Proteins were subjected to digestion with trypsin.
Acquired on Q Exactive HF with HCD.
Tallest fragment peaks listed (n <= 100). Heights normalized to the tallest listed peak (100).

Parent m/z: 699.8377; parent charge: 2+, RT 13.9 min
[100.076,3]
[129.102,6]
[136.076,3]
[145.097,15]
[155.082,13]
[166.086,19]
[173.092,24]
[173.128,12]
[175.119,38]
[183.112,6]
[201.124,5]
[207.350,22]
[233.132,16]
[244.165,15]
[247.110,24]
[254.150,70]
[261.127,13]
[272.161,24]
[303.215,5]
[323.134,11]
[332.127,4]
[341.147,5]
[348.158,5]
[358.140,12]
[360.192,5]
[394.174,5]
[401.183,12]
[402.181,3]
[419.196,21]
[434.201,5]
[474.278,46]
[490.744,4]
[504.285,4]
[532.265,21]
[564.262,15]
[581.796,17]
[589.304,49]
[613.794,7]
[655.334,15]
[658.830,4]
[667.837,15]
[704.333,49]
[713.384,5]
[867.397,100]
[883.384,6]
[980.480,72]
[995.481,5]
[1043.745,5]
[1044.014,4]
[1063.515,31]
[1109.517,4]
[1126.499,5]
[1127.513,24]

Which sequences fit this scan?
ATVM[Oxidation]LYDDGNKR [near certain, 99%]

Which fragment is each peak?
867.40 y7
980.48 y8
254.15 b3-H2O
704.33 y6
589.30 y5
474.28 y4
175.12 y1
1063.52 y9-CH4SO
173.09 b2
272.16 b3
247.11 int VM[Oxidation]
1127.51 y9
532.27 y9-CH4SO^2
419.20 b4
581.80 y10-CH4SO^2
233.13 int M[Oxidation]L-CO
244.17 a3
145.10 a2
667.84 parent-CH4SO^2
564.26 y9^2
261.13 int M[Oxidation]L
155.08 b2-H2O
173.13 int TV-CO
401.18 b4-H2O
613.79 y10^2
183.11 int TV-H2O
348.16 int TVM[Oxidation]
303.22 y2
201.12 int TV
434.20 y7^2
490.74 y8^2
136.08 immonium Y

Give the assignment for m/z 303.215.
You are looking at y2 at m/z 303.215, which corresponds to the last 2 residues (KR), charge 1+.